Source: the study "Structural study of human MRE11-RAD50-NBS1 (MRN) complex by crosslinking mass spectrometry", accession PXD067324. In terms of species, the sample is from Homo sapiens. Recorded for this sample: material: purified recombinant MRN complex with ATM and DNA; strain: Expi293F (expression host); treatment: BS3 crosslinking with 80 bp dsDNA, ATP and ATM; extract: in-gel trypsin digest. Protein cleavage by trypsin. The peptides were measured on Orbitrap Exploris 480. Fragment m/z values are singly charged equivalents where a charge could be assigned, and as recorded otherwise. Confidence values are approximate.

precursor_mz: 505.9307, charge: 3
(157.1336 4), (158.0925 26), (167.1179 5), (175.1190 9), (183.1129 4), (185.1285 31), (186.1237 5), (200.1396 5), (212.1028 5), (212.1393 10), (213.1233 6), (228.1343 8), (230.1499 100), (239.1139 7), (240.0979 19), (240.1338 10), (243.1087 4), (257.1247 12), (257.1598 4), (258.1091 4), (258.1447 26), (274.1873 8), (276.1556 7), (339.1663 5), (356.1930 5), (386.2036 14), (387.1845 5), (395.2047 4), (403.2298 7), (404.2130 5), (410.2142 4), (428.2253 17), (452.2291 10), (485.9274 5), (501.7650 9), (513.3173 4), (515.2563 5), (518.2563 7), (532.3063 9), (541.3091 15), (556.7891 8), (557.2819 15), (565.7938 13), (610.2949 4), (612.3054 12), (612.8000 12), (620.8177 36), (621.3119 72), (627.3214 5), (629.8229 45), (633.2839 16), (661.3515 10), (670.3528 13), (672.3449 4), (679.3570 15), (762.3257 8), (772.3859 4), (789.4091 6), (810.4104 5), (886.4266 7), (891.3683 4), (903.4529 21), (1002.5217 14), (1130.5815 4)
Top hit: [Carbamidomethyl]-TVQQVNQEKQEK
Match probability: 0.80
Other contenders: another sequence or form (0.20)
Peak labels: 200.1396 [internal VQ-CO] | 228.1343 [internal VQ] | 230.1499 [a2] | 240.0979 [internal QE-H2O] | 240.1338 [b2-H2O] | 243.1087 [internal NQ] | 257.1247 [internal QQ] | 257.1598 [internal KQ] | 258.1091 [internal QE] | 258.1447 [b2] | 276.1556 [y2] | 356.1930 [internal VQQ] | 386.2036 [b3] | 387.1845 [y3-NH3] | 395.2047 [y6++] | 404.2130 [y3] | 452.2291 [y7++] | 501.7650 [y8++] | 532.3063 [y4] | 556.7891 [b9++] | 557.2819 [y9-NH3++] | 565.7938 [y9++] | 612.3054 [b10-NH3++] | 620.8177 [b10++] | 621.3119 [y10-NH3++] | 629.8229 [y10++] | 661.3515 [y5] | 670.3528 [y11-H2O++] | 679.3570 [y11++] | 772.3859 [y6-NH3] | 789.4091 [y6] | 886.4266 [y7-NH3] | 903.4529 [y7] | 1002.5217 [y8] | 1130.5815 [y9]